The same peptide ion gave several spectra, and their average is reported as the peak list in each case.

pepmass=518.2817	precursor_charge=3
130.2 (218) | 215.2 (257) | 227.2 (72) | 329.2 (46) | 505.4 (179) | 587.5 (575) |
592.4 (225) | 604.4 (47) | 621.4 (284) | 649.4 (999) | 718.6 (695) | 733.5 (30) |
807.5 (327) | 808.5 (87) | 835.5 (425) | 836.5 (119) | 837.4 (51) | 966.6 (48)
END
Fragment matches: y1-17 at 130.2 | b4 at 505.4 | y5 at 587.5 | b5 at 592.4 | a6 at 621.4 | b6 at 649.4 | y6 at 718.6 | b7 at 835.5 | b7 isotope at 836.5 | b8 at 966.6
Ranking:
1. RQGYSGWMTLLLK (very high, 99%)
PTMs: none; Chemical formula: C71H113N19O18S; Calculated monoisotopic mass: 1551.8232 Da; Share of listed intensity explained: 80%; Stretches of unproven order: R1-Y4, T9-K13

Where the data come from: organism=Zea mays. Tandem mass spectra were obtained by HCD. Fragment tolerance: 0.5 m/z.